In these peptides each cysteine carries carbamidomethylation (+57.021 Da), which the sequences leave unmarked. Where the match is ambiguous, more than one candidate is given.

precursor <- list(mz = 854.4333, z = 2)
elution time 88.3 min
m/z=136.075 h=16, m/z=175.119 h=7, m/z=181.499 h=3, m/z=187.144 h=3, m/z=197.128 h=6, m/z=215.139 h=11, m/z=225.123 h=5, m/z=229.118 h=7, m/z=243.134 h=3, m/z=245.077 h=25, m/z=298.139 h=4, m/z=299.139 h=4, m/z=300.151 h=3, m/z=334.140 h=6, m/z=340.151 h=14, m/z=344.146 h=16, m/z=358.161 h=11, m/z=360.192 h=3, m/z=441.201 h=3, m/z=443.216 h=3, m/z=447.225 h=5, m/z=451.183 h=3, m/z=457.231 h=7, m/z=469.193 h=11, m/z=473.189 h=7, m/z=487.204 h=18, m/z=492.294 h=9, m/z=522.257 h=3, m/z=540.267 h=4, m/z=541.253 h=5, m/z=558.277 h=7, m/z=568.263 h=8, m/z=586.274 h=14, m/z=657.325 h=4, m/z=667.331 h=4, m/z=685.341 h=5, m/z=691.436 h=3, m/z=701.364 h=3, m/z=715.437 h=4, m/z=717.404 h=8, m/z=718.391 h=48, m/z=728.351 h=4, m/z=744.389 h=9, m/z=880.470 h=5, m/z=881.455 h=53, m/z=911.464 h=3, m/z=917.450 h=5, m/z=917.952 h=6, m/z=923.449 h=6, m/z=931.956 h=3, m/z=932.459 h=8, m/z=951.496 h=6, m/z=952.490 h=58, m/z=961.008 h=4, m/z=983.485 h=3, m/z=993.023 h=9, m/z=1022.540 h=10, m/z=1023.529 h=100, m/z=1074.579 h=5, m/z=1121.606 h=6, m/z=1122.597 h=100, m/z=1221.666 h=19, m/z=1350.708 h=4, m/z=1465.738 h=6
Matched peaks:
175.119	y1
492.294	y4
718.391	y6
881.455	y7
952.490	y8
1023.529	y9
1122.597	y10
1221.666	y11
1350.708	y12
1465.738	y13
243.134	b2
358.161	b3
487.204	b4
586.274	b5
685.341	b6
701.364	y6-NH3
225.123	b2-H2O
340.151	b3-H2O
469.193	b4-H2O
568.263	b5-H2O
667.331	b6-H2O
215.139	a2
558.277	a5
229.118	int(LD)
245.077	int(DE)
298.139	int(PQ[Deamidated]A)
344.146	int(DEV)
443.216	int(DEVV)
447.225	int(Q[Deamidated]AFV)
457.231	int(LDEV)
136.075	imm Y
Ranked matches: {"ELDEVVAAYPQ[Deamidated]AFVR": "probable"}
Modifications: deamidation on Q11
Chemical formula: C78H118N18O25
Monoisotopic mass: 1706.8516 Da
Matched intensity: 78%
Cleavages seen: 10 of 14
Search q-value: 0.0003
Residues whose order the peaks leave open: E1-L2, P10-Q11, A12-V14

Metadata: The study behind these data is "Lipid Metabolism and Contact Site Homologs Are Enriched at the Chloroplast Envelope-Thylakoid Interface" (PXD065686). Sample species: Lathyrus oleraceus. Recorded for this sample: material: chloroplast membrane fraction; extract: sucrose gradient membrane fraction, in-gel tryptic digest. Digestion of the proteins employed trypsin. Instrument of acquisition: Orbitrap Eclipse.